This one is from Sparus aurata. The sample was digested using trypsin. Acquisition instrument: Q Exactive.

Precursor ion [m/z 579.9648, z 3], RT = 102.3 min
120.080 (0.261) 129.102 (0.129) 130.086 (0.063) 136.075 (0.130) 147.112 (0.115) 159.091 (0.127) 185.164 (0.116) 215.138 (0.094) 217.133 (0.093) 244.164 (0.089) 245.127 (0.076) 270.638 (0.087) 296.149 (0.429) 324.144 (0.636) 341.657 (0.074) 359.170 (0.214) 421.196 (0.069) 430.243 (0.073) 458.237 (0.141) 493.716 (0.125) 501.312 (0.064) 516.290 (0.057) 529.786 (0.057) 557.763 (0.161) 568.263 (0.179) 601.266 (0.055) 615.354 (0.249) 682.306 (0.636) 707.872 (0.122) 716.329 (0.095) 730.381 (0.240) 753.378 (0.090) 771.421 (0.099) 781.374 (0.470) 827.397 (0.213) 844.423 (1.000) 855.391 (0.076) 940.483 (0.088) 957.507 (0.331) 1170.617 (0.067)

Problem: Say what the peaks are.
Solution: y1 +K at 147.112; y2 +P at 244.164; y4 +TR at 501.312; y5 +N at 615.354; y6 +D at 730.381; y7 +N at 844.423; y8 +I at 957.507; y10 +NV at 1170.617; y12^2 +PF at 707.872; b2 +HW at 324.144; b3 +P at 421.196; b4 +F at 568.263; b5 +N at 682.306; b5^2 at 341.657; b6 +V at 781.374; y1-H2O at 129.102; y1-NH3 at 130.086; y7-NH3 at 827.397; y8-NH3 at 940.483; a2 at 296.149; a6 at 753.378; internal PF-CO at 217.133; internal PF at 245.127; internal PFN at 359.170; internal PFNV at 458.237; imm F at 120.080; imm W at 159.091

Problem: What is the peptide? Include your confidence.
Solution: HWPFNVINDNTRPK - 99%

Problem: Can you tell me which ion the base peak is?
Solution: For m/z 844.423, the assignment is y7: the last 7 residues (NDNTRPK), charge 1+.

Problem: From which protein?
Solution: Heat shock protein 8 (HSPA8, A0A671U983), residues 89 to 102.

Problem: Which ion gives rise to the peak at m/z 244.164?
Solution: The identity of the m/z 244.164 peak is y2: the last 2 residues (PK), charge 1+.

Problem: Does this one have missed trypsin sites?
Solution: None.